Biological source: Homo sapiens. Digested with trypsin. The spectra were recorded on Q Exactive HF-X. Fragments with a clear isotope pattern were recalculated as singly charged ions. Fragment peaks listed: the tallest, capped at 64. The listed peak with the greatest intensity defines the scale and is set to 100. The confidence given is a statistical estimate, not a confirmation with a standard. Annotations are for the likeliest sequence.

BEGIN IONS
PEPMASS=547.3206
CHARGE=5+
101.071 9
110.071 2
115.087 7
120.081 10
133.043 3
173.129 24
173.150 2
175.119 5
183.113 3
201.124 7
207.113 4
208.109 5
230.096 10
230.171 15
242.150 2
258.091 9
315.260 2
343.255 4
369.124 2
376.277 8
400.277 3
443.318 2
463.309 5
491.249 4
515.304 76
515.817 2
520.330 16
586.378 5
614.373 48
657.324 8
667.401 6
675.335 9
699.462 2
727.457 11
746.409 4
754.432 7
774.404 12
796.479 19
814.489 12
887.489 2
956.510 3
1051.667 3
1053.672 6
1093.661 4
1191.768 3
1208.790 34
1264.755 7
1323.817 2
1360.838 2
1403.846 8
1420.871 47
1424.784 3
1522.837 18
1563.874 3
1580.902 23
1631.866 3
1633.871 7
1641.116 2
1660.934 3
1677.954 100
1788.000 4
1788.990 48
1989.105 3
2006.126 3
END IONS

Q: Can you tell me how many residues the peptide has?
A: It contains 18 residues.

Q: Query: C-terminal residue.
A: Arginine (R).

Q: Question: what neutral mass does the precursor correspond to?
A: 2731.567 Da, obtained as 5 × (m/z − 1.00728).

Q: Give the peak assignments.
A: 175.12: y_1+ +R, 1208.79: y_6+, 1323.82: y_7+ +D, 1420.87: y_8+ +P, 1580.90: y_9+ +C(cam), 1677.95: y_10+ +P, 2006.13: y_13+ +SIQ, 343.26: b_1+ +(tmt)-L, 400.28: b_2+ +G, 515.30: b_3+ +D, 614.37: b_4+ +V, 727.46: b_5+ +I, 814.49: b_6+ +S, 1191.77: y_6-NH3+, 1403.85: y_8-NH3+, 1563.87: y_9-NH3+, 1660.93: y_10-NH3+, 1788.00: y_11-H2O+, 1788.99: y_11-NH3+, 1989.11: y_13-NH3+, 796.48: b_6-H2O+, 315.26: a_1+, 586.38: a_4+, 699.46: a_5+, 173.13: internal IS-CO, 183.11: internal IS-H2O, 201.12: internal IS, 230.10: internal PC(cam)-CO, 242.15: internal IQ, 258.09: internal PC(cam), 101.07: imm. Q, 133.04: imm. C(cam), 230.17: intact tag

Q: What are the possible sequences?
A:
  (tmt)-LGDVISIQPC(cam)PDVK(tmt)YGK(tmt)R (0.99)